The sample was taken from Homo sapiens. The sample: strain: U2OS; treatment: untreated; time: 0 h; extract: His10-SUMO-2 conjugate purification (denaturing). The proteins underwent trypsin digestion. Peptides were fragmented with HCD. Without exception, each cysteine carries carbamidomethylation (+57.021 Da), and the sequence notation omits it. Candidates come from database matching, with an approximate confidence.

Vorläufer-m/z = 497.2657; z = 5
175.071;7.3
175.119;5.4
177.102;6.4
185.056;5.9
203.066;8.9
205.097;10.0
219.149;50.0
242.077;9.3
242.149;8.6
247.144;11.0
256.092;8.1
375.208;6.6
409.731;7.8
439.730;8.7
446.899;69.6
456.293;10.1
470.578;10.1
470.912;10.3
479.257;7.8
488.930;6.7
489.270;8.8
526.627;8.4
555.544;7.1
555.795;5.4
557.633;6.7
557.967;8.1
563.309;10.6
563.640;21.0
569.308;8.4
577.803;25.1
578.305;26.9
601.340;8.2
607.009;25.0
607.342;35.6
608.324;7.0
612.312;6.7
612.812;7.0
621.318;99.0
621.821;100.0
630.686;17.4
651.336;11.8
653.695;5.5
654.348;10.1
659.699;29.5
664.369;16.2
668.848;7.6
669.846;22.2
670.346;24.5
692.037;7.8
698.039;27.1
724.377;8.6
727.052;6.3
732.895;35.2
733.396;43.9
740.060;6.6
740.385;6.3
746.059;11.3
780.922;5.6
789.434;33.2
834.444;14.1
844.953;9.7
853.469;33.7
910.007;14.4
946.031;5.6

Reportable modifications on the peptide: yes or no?
Negative.

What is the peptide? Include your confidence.
VFGSDSALQIHLRSHTGERPFK
Confidence: 0.99
Could also be: none

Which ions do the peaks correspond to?
* 219.149 = a2
* 247.144 = b2
* 488.930 = y12+++
* 489.270 = y12+++ isotope
* 526.627 = y13+++
* 569.308 = y14+++
* 607.009 = y15+++
* 607.342 = y15+++ isotope
* 630.686 = y16+++
* 659.699 = y17+++
* 664.369 = y11++
* 724.377 = y12-NH3++
* 727.052 = y19+++
* 732.895 = y12++
* 733.396 = y6
* 746.059 = y20+++
* 780.922 = y13-NH3++
* 789.434 = y13++
* 834.444 = y7
* 844.953 = y14-NH3++
* 853.469 = y14++
* 910.007 = y15++